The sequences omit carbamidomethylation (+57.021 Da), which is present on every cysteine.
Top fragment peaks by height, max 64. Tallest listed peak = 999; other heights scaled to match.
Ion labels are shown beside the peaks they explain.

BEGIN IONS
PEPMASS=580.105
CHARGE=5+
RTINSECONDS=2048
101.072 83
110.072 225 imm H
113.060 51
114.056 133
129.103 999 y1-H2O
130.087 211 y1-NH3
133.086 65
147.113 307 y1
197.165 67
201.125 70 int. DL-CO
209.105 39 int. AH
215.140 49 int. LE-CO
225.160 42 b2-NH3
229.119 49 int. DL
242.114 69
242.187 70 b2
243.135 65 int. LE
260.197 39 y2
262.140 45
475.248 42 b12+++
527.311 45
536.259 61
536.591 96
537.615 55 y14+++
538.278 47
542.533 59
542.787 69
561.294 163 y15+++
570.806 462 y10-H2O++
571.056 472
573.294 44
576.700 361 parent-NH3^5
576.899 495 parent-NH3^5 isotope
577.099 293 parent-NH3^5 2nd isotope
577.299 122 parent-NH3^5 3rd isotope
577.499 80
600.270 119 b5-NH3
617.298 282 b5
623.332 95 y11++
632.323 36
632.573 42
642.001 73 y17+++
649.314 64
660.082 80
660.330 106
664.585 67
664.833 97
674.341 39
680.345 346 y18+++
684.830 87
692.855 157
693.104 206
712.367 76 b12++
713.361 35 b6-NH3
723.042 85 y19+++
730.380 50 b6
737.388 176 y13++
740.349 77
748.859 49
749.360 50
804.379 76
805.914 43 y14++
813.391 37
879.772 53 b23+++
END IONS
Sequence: KLEMDLKDLEAHIDSANKNRDEAIK (0.90)
Molecular formula: C122H206N36O43S
Calculated monoisotopic mass: 2895.4760 Da
Intensity explained: 67%
Backbone bonds with an ion: 11 of 24
Protein's organism: Homo sapiens
Precursor neutral mass: 2895.489 Da

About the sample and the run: Sampled organism(s): Homo sapiens. The sample: strain: HUVEC; material: endothelial cell lysate immunoprecipitate; treatment: VEGF; time: 60 min; method: nanoLC-MS/MS Q Exactive, label-free DDA. Enzymatic digestion was performed using trypsin. The data were collected using HCD fragmentation.